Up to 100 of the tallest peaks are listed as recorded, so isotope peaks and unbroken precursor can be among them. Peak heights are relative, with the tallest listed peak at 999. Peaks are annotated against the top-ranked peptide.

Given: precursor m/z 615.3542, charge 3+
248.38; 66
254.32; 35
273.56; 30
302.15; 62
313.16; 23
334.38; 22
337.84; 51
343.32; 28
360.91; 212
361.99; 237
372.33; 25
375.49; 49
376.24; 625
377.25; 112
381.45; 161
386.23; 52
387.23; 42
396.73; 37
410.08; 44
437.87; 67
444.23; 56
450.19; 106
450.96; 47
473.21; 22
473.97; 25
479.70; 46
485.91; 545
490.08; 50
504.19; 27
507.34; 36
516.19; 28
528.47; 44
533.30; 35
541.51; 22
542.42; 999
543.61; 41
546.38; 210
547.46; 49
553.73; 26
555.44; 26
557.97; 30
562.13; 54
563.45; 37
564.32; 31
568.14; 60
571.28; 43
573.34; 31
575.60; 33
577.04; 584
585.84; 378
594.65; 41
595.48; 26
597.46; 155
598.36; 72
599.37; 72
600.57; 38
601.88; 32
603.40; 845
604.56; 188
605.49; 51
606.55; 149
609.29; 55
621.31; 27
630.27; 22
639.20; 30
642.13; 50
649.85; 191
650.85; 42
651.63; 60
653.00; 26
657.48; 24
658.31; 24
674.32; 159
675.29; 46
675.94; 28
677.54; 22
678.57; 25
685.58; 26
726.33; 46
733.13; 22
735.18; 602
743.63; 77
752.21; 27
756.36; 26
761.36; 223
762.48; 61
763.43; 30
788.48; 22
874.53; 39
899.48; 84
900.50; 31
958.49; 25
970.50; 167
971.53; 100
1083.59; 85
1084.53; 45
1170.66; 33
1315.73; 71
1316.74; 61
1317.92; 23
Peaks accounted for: y1 +K[+229.1629] 376.24; y2 +K[+42.0106] 546.38; y3 +G 603.40; y4 +A 674.32; y5 +S 761.36; y5++ 381.45; y6 +I 874.53; b7 899.48; b7++ 450.19; b8 +A 970.50; b8++ 485.91; b9 +I 1083.59; b9++ 542.42; b10 +S 1170.66; b10++ 585.84; b12++ +AG 649.85; b13++ +K[+42.0106] 735.18; b10-H2O++ 577.04; y1 isotope 377.25; y2 isotope 547.46; y3 isotope 604.56; y4 isotope 675.29; y5 isotope 762.48; b7 isotope 900.50; b8 isotope 971.53; b9 isotope 1084.53
Sequence: [+229.1629]-GFGFGGFAISAGK[+42.0106]K[+229.1629] (99%)
Modifications: a TMT 6/10/11-plex tag on the N-terminus, acetylation on K13 and a TMT 6/10/11-plex tag on K14
Theoretical neutral mass: 1843.0398 Da
Share of listed intensity explained: 66%
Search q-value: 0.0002
From protein: ATP-dependent RNA helicase DDX42 (DDX42, Q86XP3)
Organism: Homo sapiens

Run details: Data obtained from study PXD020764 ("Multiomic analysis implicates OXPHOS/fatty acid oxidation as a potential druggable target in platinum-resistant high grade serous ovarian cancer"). The biological source of the sample is Homo sapiens. The sample: material: cells; health: high grade serous ovarian cancer; extract: acetyl-lysine peptide enrichment (acetylome); multiplexed conditions: cell line pairs (platinum-sensitive and resistant), carboplatin 8 h, 24 h or vehicle, plus bridge channel. The protein sample was treated with trypsin for digestion. The fragmentation method was CID, and the measurements were made on Orbitrap Fusion. Low-resolution MS/MS; allow 0.5 m/z on fragment masses.